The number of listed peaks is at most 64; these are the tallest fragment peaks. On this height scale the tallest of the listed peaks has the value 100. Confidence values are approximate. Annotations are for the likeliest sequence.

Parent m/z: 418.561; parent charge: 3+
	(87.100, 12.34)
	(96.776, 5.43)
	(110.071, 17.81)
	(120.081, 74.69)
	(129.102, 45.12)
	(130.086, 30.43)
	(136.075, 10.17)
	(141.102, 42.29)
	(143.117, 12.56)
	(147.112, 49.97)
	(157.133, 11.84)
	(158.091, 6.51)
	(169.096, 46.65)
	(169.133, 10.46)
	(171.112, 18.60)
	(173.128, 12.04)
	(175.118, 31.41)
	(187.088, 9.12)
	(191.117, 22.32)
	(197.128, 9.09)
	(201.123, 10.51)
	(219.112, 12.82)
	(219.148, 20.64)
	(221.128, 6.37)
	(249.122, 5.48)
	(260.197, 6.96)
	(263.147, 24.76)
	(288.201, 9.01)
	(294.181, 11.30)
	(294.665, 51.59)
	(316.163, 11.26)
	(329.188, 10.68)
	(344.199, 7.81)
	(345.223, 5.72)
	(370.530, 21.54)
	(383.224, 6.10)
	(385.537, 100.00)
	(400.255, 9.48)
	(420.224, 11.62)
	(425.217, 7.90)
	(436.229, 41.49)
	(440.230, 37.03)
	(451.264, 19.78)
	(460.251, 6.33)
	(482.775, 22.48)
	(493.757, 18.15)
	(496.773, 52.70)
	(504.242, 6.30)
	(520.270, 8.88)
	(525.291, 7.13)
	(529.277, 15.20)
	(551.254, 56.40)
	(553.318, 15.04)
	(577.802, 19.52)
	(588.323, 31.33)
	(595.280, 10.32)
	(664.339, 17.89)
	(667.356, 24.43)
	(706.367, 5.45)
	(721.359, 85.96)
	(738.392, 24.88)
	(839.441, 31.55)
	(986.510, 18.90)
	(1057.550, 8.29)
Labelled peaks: 120.08 imm F; 129.10 y1-H2O; 130.09 y1-NH3; 147.11 y1; 169.13 a2; 197.13 b2; 294.18 y2; 316.16 int(PAF); 385.54 y10 3+; 420.22 y7 2+; 425.22 y3; 493.76 y8 2+; 520.27 y9-H2O 2+; 529.28 y9 2+; 577.80 y10 2+; 667.36 y5; 738.39 y6; 839.44 y7; 986.51 y8; 1057.55 y9
Peptide candidates:
* VPAFTAGK(cam)MFK, probability 60%
Observed mass: 1252.661 Da

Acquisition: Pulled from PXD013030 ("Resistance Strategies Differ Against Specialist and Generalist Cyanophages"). Conditions of this sample: organism: Synechococcus; treatment: cyanophage infection. The proteins were cleaved with trypsin. Fragmentation by HCD; spectra measured on Q Exactive.